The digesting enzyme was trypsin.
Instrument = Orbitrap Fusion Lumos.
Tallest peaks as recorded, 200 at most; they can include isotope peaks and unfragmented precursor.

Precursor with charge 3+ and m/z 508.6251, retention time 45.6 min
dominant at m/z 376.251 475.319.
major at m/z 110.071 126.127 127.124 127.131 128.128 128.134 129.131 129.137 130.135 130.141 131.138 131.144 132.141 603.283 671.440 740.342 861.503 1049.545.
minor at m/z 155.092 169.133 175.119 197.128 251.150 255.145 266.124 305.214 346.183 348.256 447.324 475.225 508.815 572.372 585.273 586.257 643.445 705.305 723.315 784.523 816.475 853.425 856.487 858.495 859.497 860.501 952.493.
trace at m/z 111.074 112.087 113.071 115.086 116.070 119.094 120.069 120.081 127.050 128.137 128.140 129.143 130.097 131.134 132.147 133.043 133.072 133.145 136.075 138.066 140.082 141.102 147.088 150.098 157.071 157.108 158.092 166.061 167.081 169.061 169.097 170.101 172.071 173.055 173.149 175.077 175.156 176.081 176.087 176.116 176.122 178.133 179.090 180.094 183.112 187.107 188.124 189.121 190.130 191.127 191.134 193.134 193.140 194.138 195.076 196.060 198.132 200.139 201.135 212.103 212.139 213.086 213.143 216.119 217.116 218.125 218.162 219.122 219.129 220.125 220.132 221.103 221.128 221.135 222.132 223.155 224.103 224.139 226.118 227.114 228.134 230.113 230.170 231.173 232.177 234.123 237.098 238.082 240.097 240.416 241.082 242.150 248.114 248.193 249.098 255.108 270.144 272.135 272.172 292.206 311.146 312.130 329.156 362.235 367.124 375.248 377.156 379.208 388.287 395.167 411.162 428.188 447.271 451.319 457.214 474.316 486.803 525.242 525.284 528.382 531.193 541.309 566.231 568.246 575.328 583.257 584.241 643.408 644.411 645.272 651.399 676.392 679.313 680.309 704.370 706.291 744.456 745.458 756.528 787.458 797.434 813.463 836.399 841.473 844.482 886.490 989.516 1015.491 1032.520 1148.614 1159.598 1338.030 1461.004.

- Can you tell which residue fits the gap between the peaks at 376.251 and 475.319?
  Difference 99.068, in line with valine (V) (residue mass 99.068).

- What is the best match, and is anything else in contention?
  * (+304.21)-AVPVIHQEGNR - 99%

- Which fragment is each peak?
  110.071 [immonium H], 111.074 [immonium H iso1], 112.087 [immonium R-NH3], 126.127 [reporter ion], 127.124 [reporter ion], 127.131 [reporter ion], 128.128 [reporter ion], 128.134 [reporter ion], 128.137 [reporter ion], 128.140 [reporter ion], 129.131 [reporter ion], 129.137 [reporter ion], 129.143 [reporter ion], 130.135 [reporter ion], 130.141 [reporter ion], 131.134 [reporter ion], 131.138 [reporter ion], 131.144 [reporter ion], 132.141 [reporter ion], 132.147 [reporter ion], 133.145 [reporter ion], 157.108 [y1-H2O], 158.092 [y1-NH3], 169.133 [internal VP-CO], 172.071 [internal GN], 175.119 [y1], 197.128 [internal VP], 198.132 [internal VP iso1], 223.155 [internal IH-CO], 251.150 [internal IH], 266.124 [internal HQ], 272.135 [y2-NH3], 305.214 [whole tag], 329.156 [y3-NH3], 346.183 [y3], 348.256 [a1], 376.251 [b1], 377.156 [internal HQE-H2O], 379.208 [internal IHQ], 395.167 [internal HQE], 447.271 [internal PVIH], 447.324 [a2], 457.214 [y4-H2O], 475.225 [y4], 475.319 [b2], 572.372 [b3], 575.328 [internal PVIHQ], 585.273 [y5-H2O], 586.257 [y5-NH3], 603.283 [y5], 643.445 [a4], 671.440 [b4], 704.370 [internal PVIHQE], 723.315 [y6-NH3], 740.342 [y6], 756.528 [a5], 784.523 [b5], 836.399 [y7-NH3], 853.425 [y7], 952.493 [y8], 1032.520 [y9-NH3], 1049.545 [y9], 1148.614 [y10]

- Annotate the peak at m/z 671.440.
  The peak at m/z 671.440 is b4: the first 4 residues (AVPV), charge 1+.

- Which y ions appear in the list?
  y1, y3, y4, y5, y6, y7, y8, y9 and y10.

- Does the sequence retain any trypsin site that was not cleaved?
  Missed cleavages: none.

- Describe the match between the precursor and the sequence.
  The deviation from the calculated m/z of 508.6253 is -0.4 ppm.